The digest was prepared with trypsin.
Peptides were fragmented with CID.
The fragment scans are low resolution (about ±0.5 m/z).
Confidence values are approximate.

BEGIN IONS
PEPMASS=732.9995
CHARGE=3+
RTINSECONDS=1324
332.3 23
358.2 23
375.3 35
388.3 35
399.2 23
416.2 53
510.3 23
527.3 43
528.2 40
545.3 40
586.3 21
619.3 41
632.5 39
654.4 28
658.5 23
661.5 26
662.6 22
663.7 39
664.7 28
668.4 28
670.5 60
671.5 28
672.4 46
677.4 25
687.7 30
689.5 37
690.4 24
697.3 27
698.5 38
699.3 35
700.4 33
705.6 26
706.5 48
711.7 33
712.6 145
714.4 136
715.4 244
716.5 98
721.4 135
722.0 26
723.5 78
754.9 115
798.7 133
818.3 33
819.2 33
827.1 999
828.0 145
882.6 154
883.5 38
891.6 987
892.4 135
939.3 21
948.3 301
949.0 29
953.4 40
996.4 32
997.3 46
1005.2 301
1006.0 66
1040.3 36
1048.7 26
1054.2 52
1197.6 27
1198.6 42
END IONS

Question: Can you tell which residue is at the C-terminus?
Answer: That is lysine (K).

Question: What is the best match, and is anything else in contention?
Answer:
* TSNLEGSSNQESLSNDSDKGK, probability 99%

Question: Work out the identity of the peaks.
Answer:
m/z 332.3: y3
m/z 399.2: b4-NH3
m/z 416.2: b4
m/z 545.3: b5
m/z 654.4: y12²⁺
m/z 754.9: y14²⁺
m/z 798.7: y15²⁺
m/z 827.1: y16²⁺
m/z 882.6: y17-H2O²⁺
m/z 891.6: y17²⁺
m/z 948.3: y18²⁺
m/z 1005.2: y19²⁺

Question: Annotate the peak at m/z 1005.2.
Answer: The ion at m/z 1005.2 is y19²⁺, corresponding to the last 19 residues (NLEGSSNQESLSNDSDKGK), charge 2+.

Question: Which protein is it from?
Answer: DUF2953 domain-containing protein (SAMN02745229_02234, A0A1M5ZFW6, Butyrivibrio fibrisolvens), residues 231 to 251.